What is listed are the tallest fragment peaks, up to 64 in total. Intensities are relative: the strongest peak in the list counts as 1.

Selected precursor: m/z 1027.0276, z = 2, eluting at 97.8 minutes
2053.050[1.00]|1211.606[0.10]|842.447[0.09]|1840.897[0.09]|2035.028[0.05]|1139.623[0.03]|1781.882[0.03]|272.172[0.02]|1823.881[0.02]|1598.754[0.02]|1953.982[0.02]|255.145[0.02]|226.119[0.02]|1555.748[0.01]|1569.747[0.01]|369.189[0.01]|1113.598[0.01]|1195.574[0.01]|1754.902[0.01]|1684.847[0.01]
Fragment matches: y2-NH3 (255.15), y2 (272.17), y3-NH3 (369.19), y7 (842.45), b10 (1211.61), y13-NH3 (1598.75), b15 (1781.88), y15-NH3 (1823.88), y15 (1840.90), y16 (1953.98), precursor (2053.05)
Top candidate: VLPQFNVYLDSLQQNPR and a sodium ion in place of a proton (+21.982 Da), position not fixed by the fragments (prob. 40%)
Precursor neutral mass: 2052.041 Da

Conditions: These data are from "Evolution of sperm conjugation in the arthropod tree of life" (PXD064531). Experimental condition: organism: Cuerna striata; material: spermatostyles (pooled from several males); extract: SDS-PAGE gel slice, in-gel tryptic digest; fraction: gel slice 2. Digestion protease: trypsin. The instrument used was Orbitrap Fusion Lumos.